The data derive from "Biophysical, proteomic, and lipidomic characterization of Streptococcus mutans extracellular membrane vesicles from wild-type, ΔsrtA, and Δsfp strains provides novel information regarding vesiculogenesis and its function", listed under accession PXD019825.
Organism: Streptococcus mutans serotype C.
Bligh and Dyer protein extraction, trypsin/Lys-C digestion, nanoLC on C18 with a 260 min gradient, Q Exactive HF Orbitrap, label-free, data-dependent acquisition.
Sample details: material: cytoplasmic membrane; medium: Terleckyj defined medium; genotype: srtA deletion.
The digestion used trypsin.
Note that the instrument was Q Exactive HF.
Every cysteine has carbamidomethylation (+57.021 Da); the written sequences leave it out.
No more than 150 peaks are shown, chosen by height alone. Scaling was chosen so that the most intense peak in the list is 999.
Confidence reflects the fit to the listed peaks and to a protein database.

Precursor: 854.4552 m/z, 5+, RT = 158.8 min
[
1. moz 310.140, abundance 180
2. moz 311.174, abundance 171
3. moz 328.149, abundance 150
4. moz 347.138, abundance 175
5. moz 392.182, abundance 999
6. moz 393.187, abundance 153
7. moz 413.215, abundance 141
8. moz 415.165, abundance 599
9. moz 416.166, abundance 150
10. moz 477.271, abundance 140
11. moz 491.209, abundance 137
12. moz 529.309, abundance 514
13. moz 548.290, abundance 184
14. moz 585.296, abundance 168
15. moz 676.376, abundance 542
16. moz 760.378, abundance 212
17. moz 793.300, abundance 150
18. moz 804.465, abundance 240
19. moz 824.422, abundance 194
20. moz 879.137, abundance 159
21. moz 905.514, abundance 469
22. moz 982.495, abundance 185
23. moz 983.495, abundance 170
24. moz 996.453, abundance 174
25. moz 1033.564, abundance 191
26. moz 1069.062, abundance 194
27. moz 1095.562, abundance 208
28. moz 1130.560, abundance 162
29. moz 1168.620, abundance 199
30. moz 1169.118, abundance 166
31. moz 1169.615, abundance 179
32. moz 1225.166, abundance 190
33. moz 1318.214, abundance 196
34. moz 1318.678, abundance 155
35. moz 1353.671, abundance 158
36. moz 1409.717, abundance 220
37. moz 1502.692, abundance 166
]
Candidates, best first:
* LYDIPETYVAELNLNALEAALKSDLVFEDITKFPAVSR: tentative
Neutral mass: 4267.240 Da
Fragment assignments: 529.309: y5 | 676.376: y6 | 804.465: y7 | 905.514: y8 | 1409.717: y12 | 1168.620: y21(2+) | 1225.166: y22(2+) | 392.182: b3 | 310.140: PET-H2O internal | 328.149: PET internal | 413.215: NLNA internal | 491.209: PETY internal | 393.187: b3 iso1 | 1169.118: y21(2+) iso1 | 1169.615: y21(2+) iso2